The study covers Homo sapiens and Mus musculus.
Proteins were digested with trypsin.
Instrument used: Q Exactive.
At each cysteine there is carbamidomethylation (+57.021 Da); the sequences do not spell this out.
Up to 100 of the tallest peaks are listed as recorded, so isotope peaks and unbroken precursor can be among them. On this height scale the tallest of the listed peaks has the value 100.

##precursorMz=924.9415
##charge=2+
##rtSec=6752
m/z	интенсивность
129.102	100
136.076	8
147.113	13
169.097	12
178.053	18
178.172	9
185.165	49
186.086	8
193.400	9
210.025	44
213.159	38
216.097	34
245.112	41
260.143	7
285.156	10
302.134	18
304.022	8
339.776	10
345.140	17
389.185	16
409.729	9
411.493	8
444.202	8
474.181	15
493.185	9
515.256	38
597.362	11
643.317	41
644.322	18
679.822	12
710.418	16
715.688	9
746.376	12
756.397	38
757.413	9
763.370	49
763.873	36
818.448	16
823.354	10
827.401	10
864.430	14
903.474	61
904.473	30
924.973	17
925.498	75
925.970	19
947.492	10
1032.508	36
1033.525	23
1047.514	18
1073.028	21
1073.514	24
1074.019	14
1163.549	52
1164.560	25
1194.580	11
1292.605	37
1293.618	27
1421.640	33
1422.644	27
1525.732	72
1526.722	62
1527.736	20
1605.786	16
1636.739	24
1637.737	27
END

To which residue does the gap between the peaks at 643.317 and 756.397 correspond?
A residue mass of 113.084, that of leucine or isoleucine (L/I), matches the observed gap of 113.080.

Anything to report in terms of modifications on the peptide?
The answer is no.

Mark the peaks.
903.474 y8+, 1163.549 y10+, 185.165 a2+, 245.112 y2+, 643.317 y6+, 756.397 y7+, 213.159 b2+, 515.256 y5+, 1292.605 y11+, 1032.508 y9+, 1421.640 y12+, 904.473 y8+ isotope, 1293.618 y11+ isotope, 1637.737 y14+ isotope, 1422.644 y12+ isotope, 1164.560 y10+ isotope, 1636.739 y14+, 644.322 y6+ isotope, 302.134 y3+, 345.140 int SQE, 474.181 int SQEE

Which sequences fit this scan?
LVSQEEMEFIQRGGPE 99%

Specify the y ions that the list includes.
y2, y3, y5, y6, y7, y8, y9, y10, y11, y12 and y14.

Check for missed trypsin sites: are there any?
Missed after R12; count 1.

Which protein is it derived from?
Alpha-ketoglutarate dehydrogenase component 4 (KGD4, P82909, Homo sapiens), residues 88 to 103.